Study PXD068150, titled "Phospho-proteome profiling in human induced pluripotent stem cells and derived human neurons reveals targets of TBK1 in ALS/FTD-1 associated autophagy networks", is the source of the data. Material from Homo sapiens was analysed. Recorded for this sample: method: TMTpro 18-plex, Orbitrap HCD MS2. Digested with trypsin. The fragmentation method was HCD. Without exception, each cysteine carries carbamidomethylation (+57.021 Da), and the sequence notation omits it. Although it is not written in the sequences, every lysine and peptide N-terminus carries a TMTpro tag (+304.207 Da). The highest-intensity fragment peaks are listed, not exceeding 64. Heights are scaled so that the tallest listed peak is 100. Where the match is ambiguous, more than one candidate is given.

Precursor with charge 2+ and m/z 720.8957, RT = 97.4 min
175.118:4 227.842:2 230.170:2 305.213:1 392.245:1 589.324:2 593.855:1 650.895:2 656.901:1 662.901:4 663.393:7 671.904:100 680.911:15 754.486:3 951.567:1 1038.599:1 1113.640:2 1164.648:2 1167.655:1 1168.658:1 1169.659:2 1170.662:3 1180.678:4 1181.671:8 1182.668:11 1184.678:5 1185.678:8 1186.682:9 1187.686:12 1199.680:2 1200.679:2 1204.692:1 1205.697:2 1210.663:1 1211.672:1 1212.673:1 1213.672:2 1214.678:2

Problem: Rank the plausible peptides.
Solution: SAGS[+79.9663]FKR - 0.90

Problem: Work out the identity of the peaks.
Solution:
ion	m/z
y1	175.118
intact tag	305.213
b1	392.245
b4-H3PO4	589.324
prec-H3PO4++	671.904
y3	754.486
y6-H3PO4	951.567

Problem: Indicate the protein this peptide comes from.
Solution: Neurofibromin (NF1, P21359), residues 2826 to 2832.

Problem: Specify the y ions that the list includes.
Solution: y1 and y3.